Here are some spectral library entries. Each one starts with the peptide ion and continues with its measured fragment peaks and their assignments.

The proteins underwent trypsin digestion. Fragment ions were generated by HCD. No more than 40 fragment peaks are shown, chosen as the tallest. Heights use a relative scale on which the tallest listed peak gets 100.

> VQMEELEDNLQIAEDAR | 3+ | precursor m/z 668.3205
BEGIN PEAKS
147.113 (11)
156.077 (23)
159.092 (23)
175.119 (31) (y1)
197.128 (13)
202.083 (31)
228.134 (39) (b2)
242.150 (12)
246.156 (68) (y2)
268.166 (11)
284.123 (34)
302.134 (19)
315.167 (14)
361.182 (11) (y3)
368.194 (21)
390.132 (14) (int MEE)
480.246 (19)
490.226 (18) (y4)
528.204 (15)
559.284 (17)
561.263 (79) (y5)
567.289 (13)
617.260 (13) (b5)
621.311 (14)
638.324 (21)
674.347 (69) (y6)
735.379 (100)
739.482 (21)
785.386 (17) (y7-17)
797.403 (19)
802.404 (41) (y7)
808.408 (17)
865.433 (42)
866.425 (20)
898.438 (27)
910.551 (47)
936.471 (48)
1007.446 (22)
1023.639 (23)
1035.538 (23)
END PEAKS
Match confidence: 99%

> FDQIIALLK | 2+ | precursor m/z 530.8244
BEGIN PEAKS
74.061 (5)
84.045 (9) (immonium Q-17)
84.081 (6) (immonium K-17)
86.097 (100) (immonium L/I)
100.076 (6)
101.071 (19) (immonium Q)
110.072 (5)
120.081 (75) (immonium F)
129.102 (9) (y1-18)
130.065 (6)
130.086 (6) (y1-17)
133.061 (7)
136.076 (8)
145.097 (10)
147.113 (12) (y1)
157.134 (5)
159.077 (5)
159.092 (7)
173.092 (8)
175.119 (6)
187.144 (7)
199.180 (7)
204.134 (5)
214.119 (5)
217.098 (8)
235.108 (11) (a2)
260.197 (8) (y2)
263.103 (9) (b2)
268.165 (9)
298.213 (9) (int IIA)
305.182 (12)
358.161 (6)
391.160 (5) (b3)
444.318 (9) (y4)
557.403 (9) (y5)
575.291 (6)
662.336 (11)
670.489 (6) (y6)
775.419 (18)
888.502 (5)
END PEAKS
Match confidence: 99%

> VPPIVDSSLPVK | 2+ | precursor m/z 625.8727
BEGIN PEAKS
98.061 (9)
101.072 (20)
110.072 (34)
117.103 (23)
126.055 (14)
129.103 (12) (y1-18)
130.086 (11) (y1-17)
131.118 (9)
136.076 (32)
147.113 (27) (y1)
159.092 (14)
169.134 (81) (a2)
175.119 (19)
183.150 (19) (int PI-28)
197.129 (49) (b2)
211.108 (12)
211.144 (16) (int PI)
216.098 (9)
228.135 (20)
242.150 (14)
341.219 (11)
343.234 (33) (y3)
527.812 (22) (y10(2+))
576.338 (100) (y11(2+))
598.334 (12)
615.840 (12)
630.385 (9) (y6)
660.388 (10)
661.390 (13)
697.406 (12)
745.410 (11) (y7)
761.376 (8)
768.442 (22)
774.471 (10)
775.478 (10)
809.441 (14)
844.479 (22) (y8)
905.503 (16)
976.530 (8)
1054.615 (66) (y10)
END PEAKS
Match confidence: 99%

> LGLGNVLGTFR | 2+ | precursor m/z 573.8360
BEGIN PEAKS
84.045 (4)
84.082 (3)
86.097 (100) (immonium L/I)
87.056 (4) (immonium N)
101.072 (4)
102.056 (4)
104.053 (9)
110.072 (7)
116.071 (4)
120.081 (20) (immonium F)
136.076 (3)
143.118 (8) (a2)
159.092 (5)
171.113 (9) (b2)
172.072 (5) (int GN)
175.119 (10) (y1)
183.113 (5)
201.123 (11)
226.119 (6)
230.077 (3)
233.165 (6)
261.160 (3)
297.156 (5)
325.151 (4)
345.104 (3)
410.242 (3)
438.235 (4) (b5-17)
454.242 (4)
471.268 (22)
480.257 (16) (y4)
516.314 (4)
565.795 (3)
593.341 (26) (y5)
602.307 (3)
689.341 (17)
692.410 (7) (y6)
802.425 (7)
806.459 (7) (y7)
863.473 (23) (y8)
1033.578 (8) (y10)
END PEAKS
Match confidence: 99%

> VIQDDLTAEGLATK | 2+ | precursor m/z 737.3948
BEGIN PEAKS
104.053 (19)
120.081 (71)
129.102 (24) (y1-18)
130.087 (14) (y1-17)
133.043 (14)
136.076 (23)
147.113 (27) (y1)
158.093 (40)
175.119 (23)
185.165 (100) (a2)
186.088 (26)
201.124 (20)
212.103 (17)
213.160 (25) (b2)
244.093 (17) (int QD)
248.162 (19) (y2)
276.134 (11)
310.178 (13)
319.198 (18) (y3)
333.156 (20)
341.218 (16) (b3)
359.121 (15) (int QDD)
489.304 (30) (y5)
538.217 (12)
618.344 (18) (y6)
622.312 (28) (y12-18(2+))
650.403 (13)
689.382 (33) (y7)
715.448 (15)
790.430 (44) (y8)
903.519 (17) (y9)
962.544 (24)
967.522 (15)
1014.381 (25)
1018.534 (12) (y10)
1125.401 (12)
1133.571 (39) (y11)
1198.600 (11)
1244.609 (23) (y12-17)
1261.631 (20) (y12)
END PEAKS
Match confidence: 99%